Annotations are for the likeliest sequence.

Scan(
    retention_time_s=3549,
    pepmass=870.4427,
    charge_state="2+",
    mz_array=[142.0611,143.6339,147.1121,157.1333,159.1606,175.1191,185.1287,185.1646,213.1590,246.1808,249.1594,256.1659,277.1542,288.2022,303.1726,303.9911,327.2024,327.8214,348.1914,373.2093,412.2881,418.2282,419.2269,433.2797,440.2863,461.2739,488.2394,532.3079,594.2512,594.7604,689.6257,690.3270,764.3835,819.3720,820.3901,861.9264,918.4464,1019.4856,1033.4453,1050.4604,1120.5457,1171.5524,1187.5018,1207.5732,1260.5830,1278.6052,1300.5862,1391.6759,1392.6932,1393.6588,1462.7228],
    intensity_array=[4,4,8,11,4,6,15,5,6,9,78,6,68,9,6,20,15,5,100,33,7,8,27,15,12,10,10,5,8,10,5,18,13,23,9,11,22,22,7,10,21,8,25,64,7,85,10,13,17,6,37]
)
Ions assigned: 175.1191 y1 | 185.1646 a2 | 213.1590 b2 | 288.2022 y2 | 327.2024 b3 | 412.2881 a4 | 440.2863 b4 | 594.2512 y9(2+) | 861.9264 precursor-17(2+) | 1033.4453 y8-17 | 1050.4604 y8 | 1187.5018 y9 | 1300.5862 y10
Top hit: IVNLLHQC(cam)TEDEIR (prob. 90%)
Modified residues: carbamidomethylation on C8 | Formula: C73H122N22O25S | Share of listed intensity explained: 13% | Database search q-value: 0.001 | From protein: Secernin-3 (SCRN3, Q17QS0) | Species: Bos taurus | Order not fixed by the main ion series: I1-V2, Q7-E12
Probable second peptide in the scan: YIAIASTTVETTDPEK (2+), giving 147.1121 y1 | 277.1542 b2 | 348.1914 b3 | 373.2093 y3 | 461.2739 b4 | 532.3079 b5 | 690.3270 y6 | 819.3720 y7 | 1019.4856 y9 | 1207.5732 y11 | 1278.6052 y12 | 1462.7228 y14

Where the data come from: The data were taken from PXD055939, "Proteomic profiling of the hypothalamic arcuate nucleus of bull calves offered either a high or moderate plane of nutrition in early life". Sample source (organism): Bos taurus. Sample conditions: material: hypothalamic arcuate nucleus. The digestion used trypsin. The spectra come from Q Exactive HF, and fragmentation was by HCD.